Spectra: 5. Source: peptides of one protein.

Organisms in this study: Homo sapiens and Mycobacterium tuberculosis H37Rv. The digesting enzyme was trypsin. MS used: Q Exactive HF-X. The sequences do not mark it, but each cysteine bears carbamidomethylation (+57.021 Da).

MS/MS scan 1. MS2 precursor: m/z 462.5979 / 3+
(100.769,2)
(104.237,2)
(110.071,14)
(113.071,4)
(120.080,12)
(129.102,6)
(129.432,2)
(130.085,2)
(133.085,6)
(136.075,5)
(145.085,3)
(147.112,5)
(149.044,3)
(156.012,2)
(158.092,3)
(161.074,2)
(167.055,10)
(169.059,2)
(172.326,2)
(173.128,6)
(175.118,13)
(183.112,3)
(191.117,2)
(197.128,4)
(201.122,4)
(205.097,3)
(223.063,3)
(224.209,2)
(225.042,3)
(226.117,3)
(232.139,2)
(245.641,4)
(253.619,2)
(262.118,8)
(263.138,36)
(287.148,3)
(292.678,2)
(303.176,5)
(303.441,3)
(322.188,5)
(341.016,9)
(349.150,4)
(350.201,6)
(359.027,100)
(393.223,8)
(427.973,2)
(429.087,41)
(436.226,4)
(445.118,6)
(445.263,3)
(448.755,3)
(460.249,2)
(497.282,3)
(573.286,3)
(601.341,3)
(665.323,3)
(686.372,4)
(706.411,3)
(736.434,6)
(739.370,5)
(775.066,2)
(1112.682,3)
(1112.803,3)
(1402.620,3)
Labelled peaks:
| m/z | ion |
|---|---|
| 175.118 | y1 +R |
| 145.085 | y2^2 +N |
| 436.226 | y3 +F |
| 573.286 | y4 +H |
| 287.148 | y4^2 |
| 686.372 | y5 +L |
| 448.755 | y7^2 +PL |
| 497.282 | y8^2 +P |
| 393.223 | b4 |
| 245.641 | b5^2 +P |
| 158.092 | y1-17 |
| 110.071 | Imm-H |
| 120.080 | Imm-F |
Likeliest peptide: HGVVPPLLHFNR
Confidence: confident, 99%

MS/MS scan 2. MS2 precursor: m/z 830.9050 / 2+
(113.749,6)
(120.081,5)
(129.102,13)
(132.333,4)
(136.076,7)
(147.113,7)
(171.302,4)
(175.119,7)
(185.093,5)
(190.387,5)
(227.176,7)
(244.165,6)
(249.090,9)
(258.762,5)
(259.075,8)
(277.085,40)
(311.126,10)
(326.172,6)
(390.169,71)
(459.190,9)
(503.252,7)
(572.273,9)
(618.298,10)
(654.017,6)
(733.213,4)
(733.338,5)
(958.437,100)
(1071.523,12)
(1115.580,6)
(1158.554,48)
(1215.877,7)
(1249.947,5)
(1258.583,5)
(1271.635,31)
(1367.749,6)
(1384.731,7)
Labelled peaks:
| m/z | ion |
|---|---|
| 175.119 | y1 +R |
| 618.298 | y5 |
| 958.437 | y8 +PQD |
| 1071.523 | y9 +L |
| 1158.554 | y10 +S |
| 1271.635 | y11 +L |
| 1384.731 | y12 +L |
| 277.085 | b2 +M[Oxidation]E |
| 390.169 | b3 +L |
| 503.252 | b4 +L |
| 259.075 | b2-18 |
| 326.172 | b3-64 |
| 572.273 | b5-18 |
| 249.090 | a2 |
| 227.176 | int. LL |
Likeliest peptide: M[Oxidation]ELLSLPQDEWAGR
Confidence: confident, 99%

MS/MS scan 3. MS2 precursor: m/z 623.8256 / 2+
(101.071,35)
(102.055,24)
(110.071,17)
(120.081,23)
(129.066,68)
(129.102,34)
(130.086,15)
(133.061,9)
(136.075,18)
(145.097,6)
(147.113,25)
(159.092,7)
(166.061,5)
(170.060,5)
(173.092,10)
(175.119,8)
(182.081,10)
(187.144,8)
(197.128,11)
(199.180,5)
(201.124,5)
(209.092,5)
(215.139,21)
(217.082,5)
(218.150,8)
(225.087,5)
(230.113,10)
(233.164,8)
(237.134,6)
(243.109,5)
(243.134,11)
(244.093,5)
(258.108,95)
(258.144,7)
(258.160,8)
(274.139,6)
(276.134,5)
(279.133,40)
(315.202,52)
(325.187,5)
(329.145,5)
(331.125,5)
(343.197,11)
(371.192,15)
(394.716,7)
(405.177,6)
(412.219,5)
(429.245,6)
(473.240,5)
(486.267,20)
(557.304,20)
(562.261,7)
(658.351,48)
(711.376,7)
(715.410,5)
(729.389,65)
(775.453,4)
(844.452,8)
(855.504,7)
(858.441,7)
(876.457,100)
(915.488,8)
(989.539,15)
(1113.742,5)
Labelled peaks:
| m/z | ion |
|---|---|
| 147.113 | y1 +K |
| 218.150 | y2 +A |
| 315.202 | y3 +P |
| 429.245 | y4 +N |
| 486.267 | y5 +G |
| 557.304 | y6 +A |
| 658.351 | y7 +T |
| 729.389 | y8 +A |
| 876.457 | y9 +F |
| 989.539 | y10 +I |
| 129.066 | b2 +GA |
| 258.108 | b3 +E |
| 371.192 | b4 +I |
| 129.102 | y1-18 |
| 130.086 | y1-17 |
| 201.124 | y2-17 |
| 412.219 | y4-17 |
| 711.376 | y8-18 |
| 858.441 | y9-18 |
| 101.071 | a2 |
| 230.113 | a3 |
| 343.197 | a4 |
| 145.097 | int. AT-28 |
| 173.092 | int. AT |
| 215.139 | int. EI-28 |
| 243.109 | int. AGN |
| 243.134 | int. EI |
| 102.055 | Imm-E |
| 120.081 | Imm-F |
Likeliest peptide: GAEIFATAGNPAK
Confidence: confident, 99%

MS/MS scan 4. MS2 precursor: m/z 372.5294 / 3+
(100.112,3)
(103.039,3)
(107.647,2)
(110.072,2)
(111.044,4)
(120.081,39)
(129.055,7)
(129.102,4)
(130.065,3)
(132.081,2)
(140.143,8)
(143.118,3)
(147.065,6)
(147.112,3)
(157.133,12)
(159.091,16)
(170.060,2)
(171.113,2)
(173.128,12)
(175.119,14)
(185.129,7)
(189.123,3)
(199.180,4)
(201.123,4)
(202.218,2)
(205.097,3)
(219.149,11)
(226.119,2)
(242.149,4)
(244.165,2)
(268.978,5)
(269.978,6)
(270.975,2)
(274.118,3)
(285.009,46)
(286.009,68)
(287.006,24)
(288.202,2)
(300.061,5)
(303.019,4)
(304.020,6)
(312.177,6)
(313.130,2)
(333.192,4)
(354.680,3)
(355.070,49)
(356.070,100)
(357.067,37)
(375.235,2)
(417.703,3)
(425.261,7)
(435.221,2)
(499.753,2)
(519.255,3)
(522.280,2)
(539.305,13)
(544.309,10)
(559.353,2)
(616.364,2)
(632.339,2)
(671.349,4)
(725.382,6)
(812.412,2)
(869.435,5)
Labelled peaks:
| m/z | ion |
|---|---|
| 175.119 | y1 +R |
| 312.177 | y2 +H |
| 425.261 | y3 +L |
| 539.305 | y4 +N |
| 725.382 | y5 +W |
| 812.412 | y6 +S |
| 869.435 | y7 +G |
| 435.221 | y7^2 |
| 522.280 | y4-17 |
| 354.680 | y5-17^2 |
| 499.753 | y8-18^2 |
| 219.149 | a2 |
| 110.072 | Imm-H |
| 120.081 | Imm-F |
| 159.091 | Imm-W |
Likeliest peptide: VFGSWNLHR
Confidence: confident, 99%

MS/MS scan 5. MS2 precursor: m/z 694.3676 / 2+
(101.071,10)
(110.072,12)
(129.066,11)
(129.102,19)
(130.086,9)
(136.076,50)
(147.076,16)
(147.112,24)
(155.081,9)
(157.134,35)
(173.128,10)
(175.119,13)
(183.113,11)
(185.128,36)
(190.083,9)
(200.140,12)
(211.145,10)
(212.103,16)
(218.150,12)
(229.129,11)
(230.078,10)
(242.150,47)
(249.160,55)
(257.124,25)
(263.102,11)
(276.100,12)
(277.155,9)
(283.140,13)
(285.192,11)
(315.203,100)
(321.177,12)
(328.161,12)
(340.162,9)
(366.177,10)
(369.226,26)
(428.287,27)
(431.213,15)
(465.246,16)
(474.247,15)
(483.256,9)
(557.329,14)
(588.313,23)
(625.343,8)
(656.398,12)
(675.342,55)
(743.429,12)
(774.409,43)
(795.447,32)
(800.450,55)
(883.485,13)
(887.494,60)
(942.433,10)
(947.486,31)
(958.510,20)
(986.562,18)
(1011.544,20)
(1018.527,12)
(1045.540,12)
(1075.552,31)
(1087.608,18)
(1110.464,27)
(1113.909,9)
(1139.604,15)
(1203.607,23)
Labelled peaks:
| m/z | ion |
|---|---|
| 147.112 | y1 +K |
| 218.150 | y2 +A |
| 315.203 | y3 +P |
| 428.287 | y4 +L |
| 557.329 | y5 +E |
| 656.398 | y6 +V |
| 743.429 | y7 +S |
| 800.450 | y8 +G |
| 947.486 | y9 +M[Oxidation] |
| 474.247 | y9^2 |
| 1018.527 | y10 +A |
| 1075.552 | y11 +G |
| 1203.607 | y13 +GA |
| 185.128 | b2 +IA |
| 242.150 | b3 +G |
| 129.102 | y1-18 |
| 130.086 | y1-17 |
| 200.140 | y2-18 |
| 883.485 | y9-64 |
| 465.246 | y9-18^2 |
| 1011.544 | y11-64 |
| 1139.604 | y13-64 |
| 942.433 | b11-18 |
| 157.134 | a2 |
| 257.124 | int. AGAG |
| 276.100 | int. GAM[Oxidation] |
Likeliest peptide: IAGAGAM[Oxidation]GSVELPAK
Confidence: confident, 99%

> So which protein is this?
Probable multifunctional mycocerosic acid synthase membrane-associated Mas (mas, I6Y231, Mycobacterium tuberculosis).